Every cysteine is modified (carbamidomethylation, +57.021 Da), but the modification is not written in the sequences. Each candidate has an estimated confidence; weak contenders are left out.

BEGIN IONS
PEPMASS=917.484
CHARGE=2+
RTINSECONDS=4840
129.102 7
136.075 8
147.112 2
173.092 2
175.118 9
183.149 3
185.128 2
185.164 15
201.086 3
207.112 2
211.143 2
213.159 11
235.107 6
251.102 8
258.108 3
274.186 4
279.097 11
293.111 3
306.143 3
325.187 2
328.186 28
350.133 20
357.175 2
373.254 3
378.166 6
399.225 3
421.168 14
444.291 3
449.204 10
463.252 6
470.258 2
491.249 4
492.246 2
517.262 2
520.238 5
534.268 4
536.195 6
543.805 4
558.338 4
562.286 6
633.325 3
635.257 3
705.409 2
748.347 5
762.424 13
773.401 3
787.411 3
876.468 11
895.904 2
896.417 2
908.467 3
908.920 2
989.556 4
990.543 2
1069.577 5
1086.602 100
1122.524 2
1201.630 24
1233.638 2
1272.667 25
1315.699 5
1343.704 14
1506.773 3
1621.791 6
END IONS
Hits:
1. IVDYAADPLNGFNAVVR 0.90
Monoisotopic mass: 1832.9421 Da | Explained intensity: 85% | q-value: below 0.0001 | From protein: Uncharacterized protein (100122638, A0A7M7QGX3) | Taxon: Nasonia vitripennis | Residues the ladder does not order: I1-V2
Peak annotations: y1 175.12; y2 274.19; y3 373.25; y4 444.29; y5 558.34; y6 705.41; y7 762.42; y8 876.47; y9 989.56; y10 1086.60; y10(2+) 543.81; y11 1201.63; y12 1272.67; y13 1343.70; y14 1506.77; y15 1621.79; b2 213.16; b3 328.19; b4 491.25; b5 562.29; b6 633.33; b7 748.35; y10-NH3 1069.58; a2 185.16; a4 463.25; prec-H2O(2+) 908.47; int(PL-CO) 183.15; int(YA-CO) 207.11; int(PL) 211.14; int(YA) 235.11; int(DY-CO) 251.10; int(AAD) 258.11; int(DY) 279.10; int(YAA) 306.14; int(PLN) 325.19; int(DYA) 350.13; int(VDY) 378.17; int(DYAA) 421.17; int(VDYA) 449.20; immonium Y 136.08

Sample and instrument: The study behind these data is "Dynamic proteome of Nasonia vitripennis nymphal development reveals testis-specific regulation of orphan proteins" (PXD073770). The sample is from Nasonia vitripennis. Digestion of the proteins employed trypsin. Data were collected on Q Exactive HF.